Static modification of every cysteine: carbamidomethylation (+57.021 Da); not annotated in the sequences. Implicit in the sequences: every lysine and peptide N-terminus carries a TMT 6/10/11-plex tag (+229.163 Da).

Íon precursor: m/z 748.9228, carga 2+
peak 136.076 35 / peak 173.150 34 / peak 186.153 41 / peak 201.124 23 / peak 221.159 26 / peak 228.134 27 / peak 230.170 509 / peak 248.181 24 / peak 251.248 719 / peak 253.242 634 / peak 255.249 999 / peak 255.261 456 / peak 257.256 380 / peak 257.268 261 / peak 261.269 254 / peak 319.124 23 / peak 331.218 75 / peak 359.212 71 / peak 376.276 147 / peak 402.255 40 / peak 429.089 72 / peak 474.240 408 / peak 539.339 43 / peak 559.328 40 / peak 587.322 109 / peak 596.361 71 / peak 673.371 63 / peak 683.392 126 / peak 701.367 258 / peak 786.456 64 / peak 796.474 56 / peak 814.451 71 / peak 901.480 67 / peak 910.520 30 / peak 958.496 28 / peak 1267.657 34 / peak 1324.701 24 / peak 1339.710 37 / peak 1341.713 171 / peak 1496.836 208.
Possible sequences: {"EDLNLSGYK": "very strong, 99%"}
Mods: only the fixed ones; Molecular formula: C61[13C]8H111N13[15N]2O21; Error: +1.5 ppm; Backbone bonds with an ion: 8 of 8; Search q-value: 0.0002
Fragment assignments:
- y1+ +K, 376.276
- y2+ +Y, 539.339
- y3+ +G, 596.361
- y4+ +S, 683.392
- y5+ +L, 796.474
- y6+ +N, 910.520
- b1+ +E, 359.212
- b2+ +D, 474.240
- b3+ +L, 587.322
- b4+ +N, 701.367
- b5+ +L, 814.451
- b6+ +S, 901.480
- b7+ +G, 958.496
- a1+, 331.218
- a3+, 559.328
- a4+, 673.371
- a5+, 786.456
- prec+, 1496.836
- imm(Y), 136.076
- tag ion, 230.170

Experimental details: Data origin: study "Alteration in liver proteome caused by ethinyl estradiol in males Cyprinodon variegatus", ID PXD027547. The biological material was derived from Cyprinodon variegatus. Sample conditions: run type: fraction series; material: liver; sex: male; TMT mix: 5 ethinyl estradiol 100 ng/L pools and 5 solvent control (DMSO) pools; time: 7 days exposure. Digestion enzyme: trypsin. Spectra from LTQ Orbitrap Elite.